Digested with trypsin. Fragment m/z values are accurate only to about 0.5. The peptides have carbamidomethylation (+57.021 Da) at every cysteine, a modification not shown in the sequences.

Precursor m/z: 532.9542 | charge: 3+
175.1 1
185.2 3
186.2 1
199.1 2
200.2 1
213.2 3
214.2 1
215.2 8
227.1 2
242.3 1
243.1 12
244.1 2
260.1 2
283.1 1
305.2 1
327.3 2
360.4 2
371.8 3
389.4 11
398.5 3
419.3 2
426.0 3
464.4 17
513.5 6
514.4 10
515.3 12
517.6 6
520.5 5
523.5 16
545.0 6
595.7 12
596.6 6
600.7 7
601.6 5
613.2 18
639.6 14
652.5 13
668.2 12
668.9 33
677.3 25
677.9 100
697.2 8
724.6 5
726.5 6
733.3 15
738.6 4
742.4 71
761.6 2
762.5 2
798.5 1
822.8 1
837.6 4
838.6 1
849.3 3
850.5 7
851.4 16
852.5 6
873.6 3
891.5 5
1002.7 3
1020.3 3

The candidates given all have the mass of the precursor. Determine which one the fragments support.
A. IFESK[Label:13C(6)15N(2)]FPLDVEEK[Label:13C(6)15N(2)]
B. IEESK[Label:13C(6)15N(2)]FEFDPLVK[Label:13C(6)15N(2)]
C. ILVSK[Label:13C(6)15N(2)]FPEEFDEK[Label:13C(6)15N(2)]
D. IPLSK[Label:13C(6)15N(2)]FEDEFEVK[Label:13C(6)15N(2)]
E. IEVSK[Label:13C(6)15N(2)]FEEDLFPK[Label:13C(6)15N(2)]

Option B.

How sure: probable
Matched peaks:
ion	m/z
a2	215.2
b2	243.1
b6^2+	371.8
y7-H2O^2+	419.3
y4	464.4
y10^2+	613.2
y11-H2O^2+	668.9
y11^2+	677.9
y6	726.5
y12^2+ or b6	742.4
y8	1002.7